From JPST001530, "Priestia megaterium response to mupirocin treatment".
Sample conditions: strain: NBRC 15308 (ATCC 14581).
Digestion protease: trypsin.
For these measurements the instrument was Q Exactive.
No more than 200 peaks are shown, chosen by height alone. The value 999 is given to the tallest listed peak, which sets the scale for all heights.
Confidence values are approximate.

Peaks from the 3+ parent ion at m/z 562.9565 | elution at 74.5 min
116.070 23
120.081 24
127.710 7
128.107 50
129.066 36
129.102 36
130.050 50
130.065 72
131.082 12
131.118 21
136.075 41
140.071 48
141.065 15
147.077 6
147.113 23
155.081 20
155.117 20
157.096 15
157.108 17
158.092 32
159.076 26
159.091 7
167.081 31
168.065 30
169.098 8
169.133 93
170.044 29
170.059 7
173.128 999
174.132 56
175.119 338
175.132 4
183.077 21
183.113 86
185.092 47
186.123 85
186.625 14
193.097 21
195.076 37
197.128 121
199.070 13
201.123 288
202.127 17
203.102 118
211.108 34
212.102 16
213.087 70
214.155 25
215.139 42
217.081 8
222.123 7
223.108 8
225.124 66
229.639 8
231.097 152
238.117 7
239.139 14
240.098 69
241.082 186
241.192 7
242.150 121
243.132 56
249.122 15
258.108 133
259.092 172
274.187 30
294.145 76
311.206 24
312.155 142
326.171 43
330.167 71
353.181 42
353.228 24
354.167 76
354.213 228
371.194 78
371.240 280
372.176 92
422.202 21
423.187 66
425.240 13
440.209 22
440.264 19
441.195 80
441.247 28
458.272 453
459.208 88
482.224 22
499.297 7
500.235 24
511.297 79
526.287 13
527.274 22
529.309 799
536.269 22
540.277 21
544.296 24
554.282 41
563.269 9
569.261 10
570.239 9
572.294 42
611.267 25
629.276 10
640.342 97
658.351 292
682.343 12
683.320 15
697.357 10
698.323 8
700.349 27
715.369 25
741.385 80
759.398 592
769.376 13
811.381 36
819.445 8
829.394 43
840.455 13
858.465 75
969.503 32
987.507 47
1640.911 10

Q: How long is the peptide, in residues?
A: It contains 15 residues.

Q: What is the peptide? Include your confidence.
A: SLEELQEVTEASPVR (confidence 99%)

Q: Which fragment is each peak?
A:
- 173.128: a2
- 529.309: y5
- 759.398: y7
- 458.272: y4
- 175.119: y1
- 658.351: y6
- 201.123: b2
- 371.240: y3
- 354.213: y3-17
- 241.082: internal-EE-18
- 259.092: internal-EE
- 231.097: internal-TE
- 312.155: b3-18
- 258.108: internal-QE
- 197.128: internal-PV
- 242.150: internal-LQ
- 203.102: internal-TE-28
- 640.342: y6-18
- 169.133: internal-PV-28
- 372.176: internal-LEE
- 459.208: b4
- 183.113: b2-18
- 186.123: y3^2
- 441.195: b4-18
- 741.385: y7-18
- 511.297: y5-18
- 371.194: y7-18^2
- 354.167: internal-LEE-18
- 858.465: y8
- 330.167: b3
- 213.087: internal-TE-18
- 240.098: internal-QE-18
- 225.124: internal-LE-18
- 243.132: internal-LE
- 174.132: a2+i
- 185.092: internal-SP
- 987.507: y9
- 829.394: b7
- 215.139: internal-LE-28
- 572.294: b5
- 554.282: b5-18
- 811.381: b7-18
- 969.503: y9-18
- 158.092: y1-17
- 167.081: internal-SP-18
- 274.187: y2
- 441.247: y4-17
- 700.349: b6
- 159.076: internal-AS
- 214.155: internal-LQ-28
- 500.235: internal-EELQ
- 353.228: y3-18
- 544.296: a5
- 440.264: y4-18
- 157.108: y1-18
- 202.127: b2+i
- 683.320: b6-17
- 141.065: internal-AS-18
- 157.096: internal-SP-28
- 186.625: y3^2+i
- 840.455: y8-18
- 682.343: b6-18
- 131.082: internal-AS-28
- 229.639: y4^2